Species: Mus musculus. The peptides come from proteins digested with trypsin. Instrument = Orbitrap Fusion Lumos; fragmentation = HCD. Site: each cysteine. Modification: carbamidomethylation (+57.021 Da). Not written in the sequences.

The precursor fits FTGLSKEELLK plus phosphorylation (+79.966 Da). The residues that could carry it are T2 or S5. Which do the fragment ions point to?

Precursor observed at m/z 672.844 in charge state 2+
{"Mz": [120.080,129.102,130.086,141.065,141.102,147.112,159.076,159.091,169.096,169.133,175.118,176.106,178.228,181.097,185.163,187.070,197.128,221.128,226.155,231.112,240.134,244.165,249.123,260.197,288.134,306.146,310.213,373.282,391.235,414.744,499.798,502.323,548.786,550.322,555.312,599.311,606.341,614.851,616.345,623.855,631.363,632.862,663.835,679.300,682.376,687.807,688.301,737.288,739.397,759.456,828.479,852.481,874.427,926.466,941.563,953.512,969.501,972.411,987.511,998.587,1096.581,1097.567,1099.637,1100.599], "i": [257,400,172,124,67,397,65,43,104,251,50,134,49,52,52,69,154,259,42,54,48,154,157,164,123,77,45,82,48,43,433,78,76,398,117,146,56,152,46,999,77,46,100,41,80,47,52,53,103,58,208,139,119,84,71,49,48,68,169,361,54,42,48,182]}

Looking at b2 at 249.123, b3 at 306.146 and y7 at 926.466, the match is with S5, not with T2. S5 bears the modification, and the peptide is FTGLS[+79.9663]KEELLK.

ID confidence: almost certain, 99%
Matched peaks:
y1 +K	147.112
y2 +L	260.197
y3 +L	373.282
y4 +E	502.323
y5 +E	631.363
y6 +K	759.456
y7 +S[+79.9663]	926.466
y9 +GL	1096.581
y9++	548.786
y10++ +T	599.311
b2 +FT	249.123
b3 +G	306.146
b8	972.411
y1-H2O	129.102
y1-NH3	130.086
y7-H3PO4	828.479
y7-H3PO4++	414.744
y8-H3PO4	941.563
y9-H3PO4	998.587
y9-H3PO4++	499.798
y10-H3PO4	1099.637
y10-H3PO4++	550.322
b2-H2O	231.112
b3-H2O	288.134
b6-H3PO4	616.345
b8-H3PO4	874.427
b9-H3PO4	987.511
b10-H3PO4	1100.599
a2	221.128
prec-H3PO4++	623.855
prec-H2O++	663.835
internal TG-H2O	141.065
internal TG	159.076
imm F	120.080